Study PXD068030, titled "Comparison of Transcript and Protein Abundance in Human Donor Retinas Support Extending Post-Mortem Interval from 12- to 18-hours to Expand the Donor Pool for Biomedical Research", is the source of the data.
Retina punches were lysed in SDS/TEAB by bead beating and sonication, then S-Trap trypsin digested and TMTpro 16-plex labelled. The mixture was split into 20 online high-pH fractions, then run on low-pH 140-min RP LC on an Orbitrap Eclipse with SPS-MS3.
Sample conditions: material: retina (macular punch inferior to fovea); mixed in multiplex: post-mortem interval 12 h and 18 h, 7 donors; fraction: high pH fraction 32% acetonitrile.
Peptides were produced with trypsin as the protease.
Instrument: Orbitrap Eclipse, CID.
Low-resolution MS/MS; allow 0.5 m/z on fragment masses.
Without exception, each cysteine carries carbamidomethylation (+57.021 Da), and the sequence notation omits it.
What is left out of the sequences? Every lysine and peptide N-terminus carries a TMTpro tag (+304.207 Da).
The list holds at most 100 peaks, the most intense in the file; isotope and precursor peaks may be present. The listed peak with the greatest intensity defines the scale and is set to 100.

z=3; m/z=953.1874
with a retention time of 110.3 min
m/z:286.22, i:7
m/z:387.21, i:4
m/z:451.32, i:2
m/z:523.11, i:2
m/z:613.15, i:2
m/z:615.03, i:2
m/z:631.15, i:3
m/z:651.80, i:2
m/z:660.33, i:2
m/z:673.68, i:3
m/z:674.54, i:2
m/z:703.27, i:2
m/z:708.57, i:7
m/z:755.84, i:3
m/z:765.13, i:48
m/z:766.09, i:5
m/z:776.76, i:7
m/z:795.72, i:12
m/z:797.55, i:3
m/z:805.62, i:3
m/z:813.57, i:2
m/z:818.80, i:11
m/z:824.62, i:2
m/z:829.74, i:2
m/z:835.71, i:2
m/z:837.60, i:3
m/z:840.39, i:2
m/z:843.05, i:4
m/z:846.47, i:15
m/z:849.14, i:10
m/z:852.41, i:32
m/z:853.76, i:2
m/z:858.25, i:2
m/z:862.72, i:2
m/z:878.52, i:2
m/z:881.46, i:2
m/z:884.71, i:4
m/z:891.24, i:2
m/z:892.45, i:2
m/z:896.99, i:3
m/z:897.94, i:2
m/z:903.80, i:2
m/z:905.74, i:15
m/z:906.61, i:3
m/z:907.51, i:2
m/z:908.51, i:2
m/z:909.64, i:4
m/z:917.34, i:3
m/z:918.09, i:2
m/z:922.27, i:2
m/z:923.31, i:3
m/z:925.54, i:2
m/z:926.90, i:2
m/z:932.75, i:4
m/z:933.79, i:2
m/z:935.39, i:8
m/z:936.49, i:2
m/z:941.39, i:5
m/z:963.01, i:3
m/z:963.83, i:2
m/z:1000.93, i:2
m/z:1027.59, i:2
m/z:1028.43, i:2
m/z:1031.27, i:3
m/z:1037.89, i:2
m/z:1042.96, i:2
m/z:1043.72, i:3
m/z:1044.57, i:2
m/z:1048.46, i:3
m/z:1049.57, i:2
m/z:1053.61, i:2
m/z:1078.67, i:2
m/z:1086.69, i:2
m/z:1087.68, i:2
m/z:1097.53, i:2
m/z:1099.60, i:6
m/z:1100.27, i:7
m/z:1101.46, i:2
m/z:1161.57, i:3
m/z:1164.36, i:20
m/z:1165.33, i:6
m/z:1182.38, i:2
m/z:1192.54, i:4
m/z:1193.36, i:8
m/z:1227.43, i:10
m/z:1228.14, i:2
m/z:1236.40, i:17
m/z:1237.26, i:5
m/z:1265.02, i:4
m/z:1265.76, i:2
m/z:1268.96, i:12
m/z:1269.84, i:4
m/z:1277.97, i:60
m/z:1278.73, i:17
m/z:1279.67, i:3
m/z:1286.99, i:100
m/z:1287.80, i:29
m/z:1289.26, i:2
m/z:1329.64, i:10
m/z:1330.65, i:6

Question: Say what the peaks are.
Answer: 387.21: y4 | 1048.46: y10 | 1161.57: y11 +L | 1329.64: y13 +PA | 1031.27: y20(2+) | 797.55: b4 | 765.13: b11(2+) | 849.14: b13(2+) +PA | 905.74: b14(2+) +L | 1099.60: b17(2+) +DCL | 1164.36: b18(2+) +E | 795.72: b19(3+) +G | 1236.40: b20(2+) +S | 1286.99: b21(2+) +T | 1227.43: b20-H2O(2+) | 1277.97: b21-H2O(2+) | 852.41: b21-H2O(3+) | 1049.57: y10 iso1 | 1330.65: y13 iso1

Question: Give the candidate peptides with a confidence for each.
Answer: EHILPSLAHLLPALDCLEGSTPGL (99%)

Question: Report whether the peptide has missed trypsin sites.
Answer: Count: 0.

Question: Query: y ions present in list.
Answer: y4, y10, y11, y13 and y20.

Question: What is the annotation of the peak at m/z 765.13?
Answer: What appears at m/z 765.13 is b11(2+), namely the first 11 residues (EHILPSLAHLL), charge 2+.